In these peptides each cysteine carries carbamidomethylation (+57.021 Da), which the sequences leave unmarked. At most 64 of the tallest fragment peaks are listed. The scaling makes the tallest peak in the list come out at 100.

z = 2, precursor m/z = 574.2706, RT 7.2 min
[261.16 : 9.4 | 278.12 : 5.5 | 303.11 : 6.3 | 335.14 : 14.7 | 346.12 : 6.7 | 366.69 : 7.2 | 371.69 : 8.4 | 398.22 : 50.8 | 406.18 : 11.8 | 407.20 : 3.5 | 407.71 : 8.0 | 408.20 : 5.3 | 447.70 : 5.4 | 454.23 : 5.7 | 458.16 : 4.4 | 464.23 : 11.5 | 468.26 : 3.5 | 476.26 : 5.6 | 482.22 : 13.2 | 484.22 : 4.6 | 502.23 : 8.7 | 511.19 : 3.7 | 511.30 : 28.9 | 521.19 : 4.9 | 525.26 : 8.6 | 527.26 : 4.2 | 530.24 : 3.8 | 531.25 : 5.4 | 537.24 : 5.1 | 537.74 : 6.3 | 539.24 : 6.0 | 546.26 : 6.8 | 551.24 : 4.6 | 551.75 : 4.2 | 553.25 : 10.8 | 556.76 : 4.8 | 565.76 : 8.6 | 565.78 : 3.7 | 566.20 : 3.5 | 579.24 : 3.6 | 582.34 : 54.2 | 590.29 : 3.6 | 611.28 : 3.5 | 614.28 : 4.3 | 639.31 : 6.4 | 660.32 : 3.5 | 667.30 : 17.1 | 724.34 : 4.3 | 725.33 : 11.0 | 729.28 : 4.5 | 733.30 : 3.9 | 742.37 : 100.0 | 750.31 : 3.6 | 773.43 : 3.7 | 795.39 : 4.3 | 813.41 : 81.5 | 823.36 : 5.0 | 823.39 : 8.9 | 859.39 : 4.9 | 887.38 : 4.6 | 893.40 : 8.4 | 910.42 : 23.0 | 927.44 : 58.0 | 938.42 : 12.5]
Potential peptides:
1) GYNACALHGGK | 0.99
Precursor error: +2.3 ppm; Backbone bonds with an ion: 7 of 10; Observed mass: 1146.527 Da
Annotation:
742.37: y7
813.41: y8
927.44: y9
582.34: y6
398.22: y4
511.30: y5
910.42: y9-NH3
335.14: b3
482.22: int. CALH
406.18: b4
464.23: y9²⁺
725.33: y7-NH3
261.16: y3
565.76: prec-NH3²⁺
371.69: y7²⁺
346.12: int. NAC
303.11: int. ACA
537.74: y10-NH3²⁺ isotope
278.12: int. YN
537.24: y10-NH3²⁺
859.39: a8
887.38: b8
733.30: b7-NH3
750.31: b7
566.20: b5
407.20: y8²⁺

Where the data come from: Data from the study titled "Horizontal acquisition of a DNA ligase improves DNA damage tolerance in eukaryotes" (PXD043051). organism=Adineta vaga. Experimental condition: material: whole animal soluble protein extract. Peptides were produced with trypsin as the protease. Instrument: timsTOF Pro.